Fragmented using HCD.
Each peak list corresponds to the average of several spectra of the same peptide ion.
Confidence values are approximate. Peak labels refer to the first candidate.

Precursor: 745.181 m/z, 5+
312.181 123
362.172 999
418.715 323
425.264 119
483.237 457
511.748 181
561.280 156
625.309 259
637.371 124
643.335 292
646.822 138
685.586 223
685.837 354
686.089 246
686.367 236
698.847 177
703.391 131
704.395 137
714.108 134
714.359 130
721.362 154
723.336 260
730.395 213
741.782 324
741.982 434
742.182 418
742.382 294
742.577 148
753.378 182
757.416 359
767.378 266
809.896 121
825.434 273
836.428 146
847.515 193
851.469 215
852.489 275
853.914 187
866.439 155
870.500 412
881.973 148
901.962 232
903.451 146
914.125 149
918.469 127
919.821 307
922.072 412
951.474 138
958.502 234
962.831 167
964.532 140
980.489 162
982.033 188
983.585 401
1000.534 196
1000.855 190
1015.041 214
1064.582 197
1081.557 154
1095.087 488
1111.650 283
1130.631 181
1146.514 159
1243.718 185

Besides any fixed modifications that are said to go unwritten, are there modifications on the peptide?
No reportable modification.

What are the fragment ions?
m/z 312.181: y2 +HR
m/z 425.264: y3 +L
m/z 757.416: y6 +ANF
m/z 870.500: y7 +L
m/z 983.585: y8 +L
m/z 1111.650: y9 +Q
m/z 825.434: y14++
m/z 881.973: y15++ +L
m/z 982.033: y17++ +SI
m/z 1095.087: y19++ +PE
m/z 730.395: y19+++
m/z 919.821: y24+++
m/z 962.831: y25+++ +E
m/z 1000.534: y26+++ +L
m/z 723.336: b5
m/z 362.172: b5++
m/z 836.428: b6 +L
m/z 418.715: b6++
m/z 483.237: b7++ +E
m/z 511.748: b8++ +G
m/z 561.280: b9++ +V
m/z 625.309: b10++ +Q
m/z 698.847: b11++ +F
m/z 767.378: b12++ +H
m/z 980.489: b16++
m/z 951.474: b24+++
m/z 741.782: parent-NH3^5
m/z 741.982: parent-NH3^5 M+1
m/z 742.182: parent-NH3^5 M+2
m/z 742.382: parent-NH3^5 M+3
m/z 1000.855: y26+++ M+1

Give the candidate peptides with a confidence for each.
HRQWDLEGVQFHPESILSEQGHQLLANFLHR
P(correct): 99%

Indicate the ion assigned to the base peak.
It is b5++ at m/z 362.172: the first 5 residues (HRQWD), charge 2+.

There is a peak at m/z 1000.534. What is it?
The ion observed at m/z 1000.534 is y26+++. It represents the last 26 residues (LEGVQFHPESILSEQGHQLLANFLHR), charge 3+.